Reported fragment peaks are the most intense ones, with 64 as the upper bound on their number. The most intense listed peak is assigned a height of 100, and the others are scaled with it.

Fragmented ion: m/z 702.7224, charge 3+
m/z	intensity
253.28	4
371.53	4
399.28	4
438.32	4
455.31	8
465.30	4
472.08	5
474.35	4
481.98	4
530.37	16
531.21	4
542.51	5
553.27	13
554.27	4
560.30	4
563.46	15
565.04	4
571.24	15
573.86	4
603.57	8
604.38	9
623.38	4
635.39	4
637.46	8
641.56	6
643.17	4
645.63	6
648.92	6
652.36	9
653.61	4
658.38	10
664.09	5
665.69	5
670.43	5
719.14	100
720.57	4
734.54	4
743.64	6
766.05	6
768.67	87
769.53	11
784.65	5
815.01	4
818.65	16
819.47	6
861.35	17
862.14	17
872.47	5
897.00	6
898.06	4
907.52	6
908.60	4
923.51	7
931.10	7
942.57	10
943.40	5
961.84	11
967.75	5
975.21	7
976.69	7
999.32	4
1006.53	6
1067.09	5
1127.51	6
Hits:
#1 ALEASVVPTRPGLAVDPASGAK (high, 90%)
Elemental formula: C92H156N26O30; Mass error: -1.3 ppm; Matched intensity: 47%; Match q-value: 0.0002; Residues the ladder does not order: A1-L2, E3-A4, S5-V6, P8-D16, P17-K22
Annotated peaks:
- y15^2, 719.14
- y16^2, 768.67
- y18^2, 861.35
- y6, 530.37
- b6, 571.24
- b6-18, 553.27
- y20^2, 961.84
- b7-18, 652.36
- b13-18^2, 637.46
- b6-18 13C, 554.27
- y6 13C, 531.21

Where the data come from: Source organism: Sus scrofa domesticus. The study characterises the proteomes of boar epididymal spermatozoa, ejaculated spermatozoa and seminal plasma to identify seminal plasma proteins bound to ejaculated sperm. Pooled samples from several boars were separated by SDS-PAGE into 20 gel bands each, and each band was analysed by nanoLC-MS/MS, in technical triplicate for the sperm samples. The sample: strain: Pietrain; material: epididymal spermatozoa; health: mature fertile; fraction: gel band 19; extract: SDS extraction, SDS-PAGE in-gel tryptic digest. The protease used was trypsin. MS instrument: LTQ Orbitrap Velos | fragmentation: CID. Fragment masses are of low resolution, good to about 0.5 m/z.